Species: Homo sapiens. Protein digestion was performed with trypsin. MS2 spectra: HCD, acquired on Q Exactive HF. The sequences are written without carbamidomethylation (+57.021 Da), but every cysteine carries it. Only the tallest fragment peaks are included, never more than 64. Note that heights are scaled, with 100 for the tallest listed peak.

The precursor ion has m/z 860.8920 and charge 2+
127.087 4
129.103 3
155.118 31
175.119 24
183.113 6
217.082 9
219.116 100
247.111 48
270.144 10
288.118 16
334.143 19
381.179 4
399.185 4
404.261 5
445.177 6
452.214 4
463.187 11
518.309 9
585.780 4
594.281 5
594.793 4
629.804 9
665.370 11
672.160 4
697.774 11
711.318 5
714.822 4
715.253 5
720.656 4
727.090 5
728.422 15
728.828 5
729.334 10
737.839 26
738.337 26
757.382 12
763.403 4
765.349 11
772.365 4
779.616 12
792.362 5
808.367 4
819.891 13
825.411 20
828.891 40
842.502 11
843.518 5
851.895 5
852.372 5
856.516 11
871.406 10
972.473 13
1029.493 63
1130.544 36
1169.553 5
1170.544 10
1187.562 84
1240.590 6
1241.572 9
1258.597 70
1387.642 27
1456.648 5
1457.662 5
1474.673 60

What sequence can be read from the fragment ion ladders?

For precursor m/z 860.8920 and charge 2+: neutral mass 1719.769 Da.

Stepping through the y ions from the C-terminus, beginning from water plus a proton (19.018):
y1 175.119: +156.101 = R
y3 404.261: +229.142 = a gap, perhaps K + T
y4 518.309: +114.048 = N
y5 665.370: +147.061 = F
y6 825.411: +160.041 = C(+57.02)
y7 972.473: +147.062 = F
y8 1029.493: +57.020 = G
y9 1130.544: +101.051 = T
y10 1187.562: +57.018 = G
y11 1258.597: +71.035 = A
y12 1387.642: +129.045 = E
y13 1474.673: +87.031 = S
From the final y ion to the whole peptide (MH+): 246.10 = a gap, perhaps M(+15.99) + V

Stepping through the b ions from the N-terminus, beginning from a proton (1.007):
b2 247.111: +246.104 = a gap, perhaps M(+15.99) + V
b3 334.143: +87.032 = S
b4 463.187: +129.044 = E

Combined: [246.104 Da]SEAGTGFCFN[229.142 Da]R. These steps give only the mass of each gap.

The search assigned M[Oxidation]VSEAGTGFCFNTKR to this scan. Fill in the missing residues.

246.104 = M[Oxidation]V (calculated 246.104)
229.142 = TK (calculated 229.143)
Total: 1719.771 Da calculated, 1719.769 Da from the precursor.

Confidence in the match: very strong, 99%
Peaks accounted for: 175.119 = y1, 183.113 = b2-CH4SO, 217.082 = int(SE), 219.116 = a2, 247.111 = b2, 270.144 = b3-CH4SO, 288.118 = int(SEA), 334.143 = b3, 399.185 = b4-CH4SO, 404.261 = y3, 445.177 = b4-H2O, 463.187 = b4, 518.309 = y4, 585.780 = y10-NH3++, 594.281 = y10++, 629.804 = y11++, 665.370 = y5, 728.828 = y13-H2O++, 729.334 = y13-NH3++, 737.839 = y13++, 738.337 = y13++ isotope, 808.367 = y6-NH3, 825.411 = y6, 828.891 = p-CH4SO++, 851.895 = p-H2O++, 852.372 = p-NH3++, 972.473 = y7, 1029.493 = y8, 1130.544 = y9, 1169.553 = y10-H2O, 1170.544 = y10-NH3, 1187.562 = y10, 1240.590 = y11-H2O, 1241.572 = y11-NH3, 1258.597 = y11, 1387.642 = y12, 1456.648 = y13-H2O, 1457.662 = y13-NH3, 1474.673 = y13